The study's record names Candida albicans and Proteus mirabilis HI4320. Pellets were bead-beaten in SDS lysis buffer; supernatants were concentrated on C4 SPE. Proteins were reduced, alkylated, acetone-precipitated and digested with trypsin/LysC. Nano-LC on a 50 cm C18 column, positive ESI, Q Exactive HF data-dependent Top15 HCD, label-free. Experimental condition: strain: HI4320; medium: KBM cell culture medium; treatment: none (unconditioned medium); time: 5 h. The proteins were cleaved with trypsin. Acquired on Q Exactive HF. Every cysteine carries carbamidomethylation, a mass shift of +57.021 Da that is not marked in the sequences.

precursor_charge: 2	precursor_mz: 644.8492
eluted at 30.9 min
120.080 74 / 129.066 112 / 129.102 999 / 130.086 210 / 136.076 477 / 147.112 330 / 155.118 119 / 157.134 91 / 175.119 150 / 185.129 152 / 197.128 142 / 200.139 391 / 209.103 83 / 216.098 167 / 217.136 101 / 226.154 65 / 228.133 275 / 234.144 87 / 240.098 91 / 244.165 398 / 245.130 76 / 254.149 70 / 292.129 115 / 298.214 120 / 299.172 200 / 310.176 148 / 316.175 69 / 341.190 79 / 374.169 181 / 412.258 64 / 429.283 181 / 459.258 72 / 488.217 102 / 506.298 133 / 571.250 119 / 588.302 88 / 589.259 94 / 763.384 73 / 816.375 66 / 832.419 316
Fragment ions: y1 147.112; y2 244.165; y4 459.258; y5 588.302; y7 832.419; y1-H2O 129.102; y1-NH3 130.086; y2-H2O 226.154; internal-PFE 374.169; internal-PFEN 488.217; internal-PFENT 589.259; Imm-F 120.080
Top hit: KTNLPFENTPK, very strong
Formula: C58H93N15O18; Calculated mass: 1287.6823 Da; Mass error: +1.2 ppm; Intensity explained: 43%; Backbone bonds with an ion: 5 of 10; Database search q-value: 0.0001; Taxon: Proteus mirabilis; Order not shown by the fragments: K1-L4, P5-F6, N8-T9
Likely also present: NIAIIAHVDHGK [z=2] - b2 228.133; b3 299.172; y3 341.190; b4 412.258; y7 763.384